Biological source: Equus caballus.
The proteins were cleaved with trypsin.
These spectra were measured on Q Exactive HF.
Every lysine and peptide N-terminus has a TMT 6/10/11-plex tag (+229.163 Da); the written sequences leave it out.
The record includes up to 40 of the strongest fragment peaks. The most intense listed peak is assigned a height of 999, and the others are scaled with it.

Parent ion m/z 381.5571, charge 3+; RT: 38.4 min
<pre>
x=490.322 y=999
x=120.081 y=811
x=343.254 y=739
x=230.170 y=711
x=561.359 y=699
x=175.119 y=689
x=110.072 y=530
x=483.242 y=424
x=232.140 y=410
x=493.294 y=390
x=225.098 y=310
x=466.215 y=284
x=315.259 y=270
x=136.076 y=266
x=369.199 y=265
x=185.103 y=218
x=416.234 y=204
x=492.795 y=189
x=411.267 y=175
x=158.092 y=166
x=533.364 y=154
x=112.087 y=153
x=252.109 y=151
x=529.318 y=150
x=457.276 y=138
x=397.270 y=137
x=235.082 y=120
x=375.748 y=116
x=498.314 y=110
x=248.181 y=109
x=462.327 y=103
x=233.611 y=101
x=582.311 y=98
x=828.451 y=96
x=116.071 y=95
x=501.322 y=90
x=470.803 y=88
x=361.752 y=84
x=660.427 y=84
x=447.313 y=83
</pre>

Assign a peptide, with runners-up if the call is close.
1) IFAVNHGR (confidence 0.99)

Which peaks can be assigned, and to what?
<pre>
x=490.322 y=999 b2
x=120.081 y=811 Imm-F
x=343.254 y=739 b1
x=230.170 y=711 whole tag
x=561.359 y=699 b3
x=175.119 y=689 y1
x=110.072 y=530 Imm-H
x=483.242 y=424 y4
x=232.140 y=410 y2
x=493.294 y=390 ?
x=225.098 y=310 ?
x=466.215 y=284 y4-NH3
x=315.259 y=270 a1
x=136.076 y=266 ?
x=369.199 y=265 y3
x=185.103 y=218 y3++
x=416.234 y=204 ?
x=492.795 y=189 ?
x=411.267 y=175 ?
x=158.092 y=166 y1-NH3
x=533.364 y=154 a3
x=112.087 y=153 Imm-R-NH3
x=252.109 y=151 internal NH
x=529.318 y=150 ?
x=457.276 y=138 ?
x=397.270 y=137 ?
x=235.082 y=120 ?
x=375.748 y=116 ?
x=498.314 y=110 ?
x=248.181 y=109 ?
x=462.327 y=103 a2
x=233.611 y=101 y4-NH3++
x=582.311 y=98 y5
x=828.451 y=96 ?
x=116.071 y=95 ?
x=501.322 y=90 ?
x=470.803 y=88 ?
x=361.752 y=84 ?
x=660.427 y=84 b4
x=447.313 y=83 ?
</pre>

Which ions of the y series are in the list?
y1, y2, y3, y4 and y5.

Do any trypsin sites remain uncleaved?
None were missed.